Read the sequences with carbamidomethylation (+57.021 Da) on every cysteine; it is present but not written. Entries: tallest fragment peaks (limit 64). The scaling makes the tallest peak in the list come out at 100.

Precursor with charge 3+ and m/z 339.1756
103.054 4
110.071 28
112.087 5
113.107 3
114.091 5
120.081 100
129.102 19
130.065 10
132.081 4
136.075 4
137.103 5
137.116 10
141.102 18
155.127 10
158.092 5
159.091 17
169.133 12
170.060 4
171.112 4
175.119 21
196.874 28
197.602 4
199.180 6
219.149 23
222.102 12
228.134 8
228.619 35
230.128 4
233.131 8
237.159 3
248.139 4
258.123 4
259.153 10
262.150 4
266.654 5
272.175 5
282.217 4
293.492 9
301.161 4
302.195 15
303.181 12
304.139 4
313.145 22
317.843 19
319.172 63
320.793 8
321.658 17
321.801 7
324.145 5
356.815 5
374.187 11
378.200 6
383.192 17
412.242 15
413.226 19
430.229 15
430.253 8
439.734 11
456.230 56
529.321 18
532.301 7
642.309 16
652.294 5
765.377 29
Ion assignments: 110.071: H immonium, 112.087: R-NH3 immonium, 158.092: y1-NH3+, 159.091: W immonium, 175.119: y1+, 228.619: y4++, 233.131: a2+, 262.150: y2+, 301.161: y3-H2O+, 313.145: y5-NH3++, 317.843: precursor-CH4SO+++, 319.172: y3+, 321.658: y5++, 378.200: y6++, 456.230: y4+, 642.309: y5+
Proposed peptides:
#1 M[Oxidation]LLWHGSR - 99%
Formula: C45H70N14O11S; Mass error: -1.9 ppm; Explained intensity: 37%; Backbone bonds with an ion: 6 of 7; Protein's organism: Homo sapiens; Residues whose order the peaks leave open: M1-L2

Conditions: Derived from Homo sapiens. Sample details: strain: HEK293; material: cells; method: SILAC labelling; fraction: 13. Proteins were cut into peptides with trypsin. Dissociation method: HCD.